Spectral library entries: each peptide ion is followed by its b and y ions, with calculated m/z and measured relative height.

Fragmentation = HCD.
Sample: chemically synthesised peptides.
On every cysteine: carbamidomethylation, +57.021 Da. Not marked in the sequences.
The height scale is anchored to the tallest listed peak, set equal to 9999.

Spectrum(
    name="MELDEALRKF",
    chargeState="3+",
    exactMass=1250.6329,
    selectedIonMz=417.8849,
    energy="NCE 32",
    peaks=[(166.086, 9999, "y1"), (261.090, 1294, "b2"), (294.181, 597, "y2"), (317.705, 630, "y5++"), (374.174, 114, "b3"), (382.227, 1074, "y6++"), (439.740, 1921, "y7++"), (450.282, 1324, "y3"), (496.282, 1881, "y8++"), (543.784, 131, "b9++"), (560.803, 762, "y9++"), (563.366, 2575, "y4"), (634.404, 3755, "y5"), (763.446, 3242, "y6"), (878.473, 5922, "y7"), (991.557, 224, "y8")]
)

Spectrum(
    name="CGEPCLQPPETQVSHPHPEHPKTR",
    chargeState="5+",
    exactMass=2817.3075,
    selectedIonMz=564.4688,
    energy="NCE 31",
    peaks=[(175.119, 430, "y1"), (251.161, 256, "y4++"), (319.690, 401, "y5++"), (347.102, 219, "b3"), (432.738, 1105, "y7++"), (444.155, 3200, "b4"), (474.585, 310, "y12+++"), (517.271, 183, "y13+++"), (549.794, 1761, "y9++"), (550.953, 1396, "y14+++"), (593.968, 371, "y15+++"), (618.323, 623, "y10++"), (626.319, 9999, "y16+++"), (638.373, 491, "y5"), (661.839, 1594, "y11++"), (701.356, 246, "y18+++"), (711.373, 1192, "y12++"), (775.403, 507, "y13++"), (825.927, 2627, "y14++"), (864.469, 1859, "y7"), (890.448, 1220, "y15++"), (938.974, 482, "y16++"), (942.381, 319, "b8"), (1098.580, 539, "y9")]
)

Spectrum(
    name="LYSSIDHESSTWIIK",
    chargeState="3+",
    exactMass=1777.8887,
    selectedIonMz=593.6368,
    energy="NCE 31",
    peaks=[(147.113, 2778, "y1"), (260.197, 3798, "y2"), (277.155, 2157, "b2"), (364.187, 236, "b3"), (373.281, 820, "y3"), (550.790, 2020, "y9++"), (559.360, 455, "y4"), (608.304, 1567, "y10++"), (660.408, 261, "y5"), (664.846, 799, "y11++"), (679.330, 47, "b6"), (703.815, 82, "b12++"), (708.362, 1555, "y12++"), (747.440, 362, "y6"), (751.878, 9999, "y13++"), (816.389, 108, "b7"), (816.899, 35, "b14++"), (833.410, 3503, "y14++"), (963.515, 1363, "y8"), (1100.573, 795, "y9"), (1215.600, 858, "y10"), (1220.543, 33, "b11"), (1328.684, 112, "y11"), (1406.622, 340, "b12"), (1502.749, 47, "y13"), (1519.706, 130, "b13")]
)

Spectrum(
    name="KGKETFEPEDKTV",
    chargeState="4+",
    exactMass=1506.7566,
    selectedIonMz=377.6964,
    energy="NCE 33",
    peaks=[(118.086, 6695, "y1"), (186.124, 2606, "b2"), (219.134, 3014, "y2"), (222.134, 685, "b4++"), (272.658, 569, "b5++"), (314.219, 1193, "b3"), (344.679, 1526, "y6++"), (346.192, 9999, "b6++"), (347.229, 2736, "y3"), (410.714, 4468, "b7++"), (443.261, 1115, "b4"), (459.240, 5212, "b8++"), (462.256, 8009, "y4"), (544.309, 2674, "b5"), (591.298, 1867, "y5"), (688.351, 1094, "y6"), (691.377, 1710, "b6"), (820.420, 1669, "b7")]
)

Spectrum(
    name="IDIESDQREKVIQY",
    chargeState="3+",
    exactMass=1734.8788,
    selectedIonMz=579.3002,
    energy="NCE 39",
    peaks=[(182.081, 3864, "y1"), (229.118, 9999, "b2"), (310.140, 2472, "y2"), (342.202, 397, "b3"), (423.224, 406, "y3"), (532.298, 597, "y8++"), (633.328, 478, "y10++"), (657.338, 2920, "b11++"), (697.849, 256, "y11++"), (811.905, 170, "y13++"), (935.531, 216, "y7"), (1063.589, 844, "y8"), (1178.616, 385, "y9"), (1265.648, 777, "y10"), (1313.670, 624, "b11"), (1394.691, 657, "y11")]
)

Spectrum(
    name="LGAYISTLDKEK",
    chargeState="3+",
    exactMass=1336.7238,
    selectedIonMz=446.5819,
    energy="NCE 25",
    peaks=[(147.113, 667, "y1"), (171.113, 1623, "b2"), (242.150, 563, "b3"), (367.208, 177, "y6++"), (404.250, 188, "y3"), (405.213, 496, "b4"), (410.724, 661, "y7++"), (467.266, 963, "y8++"), (519.277, 758, "y4"), (548.798, 1465, "y9++"), (584.316, 2561, "y10++"), (612.827, 9999, "y11++"), (632.361, 549, "y5"), (706.377, 223, "b7"), (733.409, 723, "y6"), (820.441, 2297, "y7"), (933.525, 615, "y8")]
)

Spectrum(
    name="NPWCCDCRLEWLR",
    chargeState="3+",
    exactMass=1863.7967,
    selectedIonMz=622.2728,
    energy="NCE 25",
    peaks=[(175.119, 522, "y1"), (212.103, 467, "b2"), (398.182, 592, "b3"), (436.759, 157, "y6++"), (474.282, 241, "y3"), (516.774, 4357, "y7++"), (574.287, 722, "y8++"), (603.325, 304, "y4"), (654.303, 3723, "y9++"), (716.409, 220, "y5"), (718.244, 116, "b5"), (734.318, 9999, "y10++"), (827.358, 4470, "y11++"), (833.271, 418, "b6"), (875.884, 812, "y12++")]
)

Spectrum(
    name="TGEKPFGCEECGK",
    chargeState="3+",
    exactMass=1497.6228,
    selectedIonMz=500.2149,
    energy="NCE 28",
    peaks=[(147.113, 984, "y1"), (159.076, 2417, "b2"), (204.134, 790, "y2"), (288.119, 344, "b3"), (330.671, 268, "b6++"), (364.165, 1274, "y3"), (391.644, 1171, "y6++"), (420.155, 305, "y7++"), (439.197, 227, "b8++"), (493.208, 1925, "y4"), (513.267, 287, "b5"), (542.215, 1644, "y9++"), (606.263, 2524, "y10++"), (622.250, 2815, "y5"), (660.335, 648, "b6"), (670.784, 3401, "y11++"), (699.295, 9999, "y12++"), (717.357, 748, "b7"), (782.281, 820, "y6"), (839.302, 1084, "y7"), (877.387, 268, "b8"), (986.371, 325, "y8"), (1083.423, 2289, "y9")]
)

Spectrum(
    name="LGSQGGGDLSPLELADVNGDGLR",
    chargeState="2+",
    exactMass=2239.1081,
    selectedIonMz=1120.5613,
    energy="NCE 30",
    peaks=[(171.113, 496, "b2"), (175.119, 930, "y1"), (258.145, 258, "b3"), (288.203, 177, "y2"), (345.224, 4904, "y3"), (386.203, 704, "b4"), (443.225, 434, "b5"), (460.251, 301, "y4"), (500.246, 212, "b6"), (517.273, 1316, "y5"), (557.268, 202, "b7"), (631.316, 2392, "y6"), (672.295, 1797, "b8"), (684.859, 365, "y13++"), (728.376, 165, "y14++"), (730.384, 2981, "y7"), (785.379, 703, "b9"), (845.411, 2793, "y8"), (872.411, 1222, "b10"), (899.453, 144, "y18++"), (916.448, 3195, "y9"), (969.464, 160, "b11"), (1029.532, 3100, "y10"), (1035.509, 126, "y21++"), (1082.548, 262, "b12"), (1158.575, 1767, "y11"), (1211.590, 341, "b13"), (1271.659, 505, "y12"), (1324.674, 179, "b14"), (1368.712, 9999, "y13"), (1395.711, 118, "b15"), (1455.744, 4177, "y14"), (1568.828, 1116, "y15"), (1683.855, 377, "y16"), (1740.876, 316, "y17"), (1797.898, 343, "y18"), (1854.919, 630, "y19")]
)

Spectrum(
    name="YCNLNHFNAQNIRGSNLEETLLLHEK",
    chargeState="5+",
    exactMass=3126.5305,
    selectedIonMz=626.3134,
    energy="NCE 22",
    peaks=[(147.113, 1170, "y1"), (207.111, 518, "y3++"), (276.155, 1598, "y2"), (320.195, 1229, "y5++"), (324.101, 7006, "b2"), (376.737, 2103, "y6++"), (401.669, 1297, "b6++"), (413.214, 3039, "y3"), (427.261, 3354, "y7++"), (438.144, 621, "b3"), (475.203, 1324, "b7++"), (491.782, 2163, "y8++"), (526.298, 5971, "y4"), (551.228, 453, "b4"), (556.303, 854, "y9++"), (635.292, 6943, "b16+++"), (639.382, 9999, "y5"), (672.987, 3152, "b17+++"), (716.001, 4250, "b18+++"), (727.054, 1935, "y19+++"), (741.894, 8007, "y13++"), (759.015, 2641, "b19+++"), (776.077, 1465, "y20+++"), (792.698, 1492, "b20+++"), (853.514, 2678, "y7"), (952.434, 2990, "b16++"), (982.557, 1632, "y8"), (1008.977, 1579, "b17++"), (1073.498, 1338, "b18++"), (1138.019, 630, "b19++")]
)

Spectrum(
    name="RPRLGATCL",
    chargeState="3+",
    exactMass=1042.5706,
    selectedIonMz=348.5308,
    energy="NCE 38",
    peaks=[(132.102, 9999, "y1"), (205.635, 4211, "b3++"), (254.161, 2949, "b2"), (262.177, 675, "b4++"), (290.688, 9760, "b5++"), (292.133, 340, "y2"), (326.206, 6342, "b6++"), (376.730, 6371, "b7++"), (410.262, 605, "b3"), (456.745, 205, "b8++"), (523.346, 329, "b4"), (580.368, 1964, "b5"), (651.405, 1194, "b6"), (752.453, 572, "b7")]
)

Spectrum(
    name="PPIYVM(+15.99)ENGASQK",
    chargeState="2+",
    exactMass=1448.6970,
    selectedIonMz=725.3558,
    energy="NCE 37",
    peaks=[(147.113, 9999, "y1"), (195.113, 3508, "b2"), (275.171, 3078, "y2"), (308.197, 6752, "b3"), (362.203, 7489, "y3"), (471.260, 9564, "b4"), (490.262, 5478, "y5"), (570.329, 7792, "b5"), (604.305, 4582, "y6"), (676.829, 2099, "y12++"), (733.348, 3752, "y7"), (846.407, 3115, "b7"), (880.383, 4829, "y8"), (979.451, 3056, "y9"), (1017.471, 2956, "b9"), (1142.515, 5078, "y10")]
)